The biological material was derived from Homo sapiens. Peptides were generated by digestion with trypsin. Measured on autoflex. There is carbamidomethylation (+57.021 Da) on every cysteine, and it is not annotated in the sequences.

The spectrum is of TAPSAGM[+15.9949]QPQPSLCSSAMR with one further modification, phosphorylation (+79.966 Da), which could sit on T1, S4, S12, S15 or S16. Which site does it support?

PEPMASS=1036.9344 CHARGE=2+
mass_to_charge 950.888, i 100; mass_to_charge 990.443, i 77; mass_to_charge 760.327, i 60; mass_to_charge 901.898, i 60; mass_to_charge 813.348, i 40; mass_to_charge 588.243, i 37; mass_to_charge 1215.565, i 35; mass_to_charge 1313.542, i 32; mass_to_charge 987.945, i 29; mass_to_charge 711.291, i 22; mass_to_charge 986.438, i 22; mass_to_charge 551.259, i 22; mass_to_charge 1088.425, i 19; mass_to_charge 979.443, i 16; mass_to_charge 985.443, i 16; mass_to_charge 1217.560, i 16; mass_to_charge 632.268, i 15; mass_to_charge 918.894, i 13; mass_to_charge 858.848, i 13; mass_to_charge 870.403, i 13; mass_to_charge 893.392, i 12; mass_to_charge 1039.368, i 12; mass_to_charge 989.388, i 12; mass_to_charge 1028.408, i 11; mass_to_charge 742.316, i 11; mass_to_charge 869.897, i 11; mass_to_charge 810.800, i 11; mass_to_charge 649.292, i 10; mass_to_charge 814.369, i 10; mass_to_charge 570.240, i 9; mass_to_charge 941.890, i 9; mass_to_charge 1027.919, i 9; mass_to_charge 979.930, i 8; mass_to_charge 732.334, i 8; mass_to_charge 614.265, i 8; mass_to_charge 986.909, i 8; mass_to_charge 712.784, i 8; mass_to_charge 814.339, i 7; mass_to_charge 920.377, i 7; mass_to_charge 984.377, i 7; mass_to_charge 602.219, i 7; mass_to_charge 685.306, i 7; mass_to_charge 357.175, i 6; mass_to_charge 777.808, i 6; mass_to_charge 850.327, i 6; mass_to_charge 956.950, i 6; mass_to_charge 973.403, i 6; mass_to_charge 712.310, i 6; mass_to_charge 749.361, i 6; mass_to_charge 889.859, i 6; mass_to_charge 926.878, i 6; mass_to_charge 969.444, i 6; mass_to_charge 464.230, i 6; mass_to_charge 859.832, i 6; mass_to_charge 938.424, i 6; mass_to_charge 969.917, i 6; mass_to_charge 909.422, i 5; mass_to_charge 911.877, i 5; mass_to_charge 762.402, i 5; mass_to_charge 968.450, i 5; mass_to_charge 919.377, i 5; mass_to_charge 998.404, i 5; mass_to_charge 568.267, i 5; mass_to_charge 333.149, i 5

The modification is assigned to S12: TAPSAGM[+15.9949]QPQPS[+79.9663]LCSSAMR. Agreement with y(5) at 551.259 and y(6) at 711.291 is found for S12 but not for S15. Localization to S12 is in line with y(4) at 464.230, y(5) at 551.259 and y(6) at 711.291; localization to S16 is not. Agreement with b(8) at 760.327, y(9) at 1088.425 and y(11) at 1313.542 is found for S12 but not for S4.

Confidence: 0.99
Peak annotations: 950.888 [y(17) 2+], 990.443 [y(9)-H3PO4], 760.327 [b(8)], 901.898 [y(17)-H3PO4 2+], 588.243 [PSAGM[+15.9949]Q internal], 1215.565 [y(11)-H3PO4], 1313.542 [y(11)], 987.945 [parent-H3PO4 2+], 711.291 [y(6)], 551.259 [y(5)], 1088.425 [y(9)], 985.443 [b(10)], 632.268 [b(7)], 918.894 [y(17)-CH4SO 2+], 858.848 [y(15) 2+], 893.392 [y(8)-H3PO4], 1028.408 [parent-NH3 2+], 742.316 [b(8)-H2O], 941.890 [y(17)-H2O 2+], 1027.919 [parent-H2O 2+], 732.334 [a(8)], 614.265 [b(7)-H2O], 712.784 [y(12)-NH3 2+], 814.339 [y(14)-H2O 2+], 357.175 [b(4)], 850.327 [y(15)-NH3 2+], 464.230 [y(4)]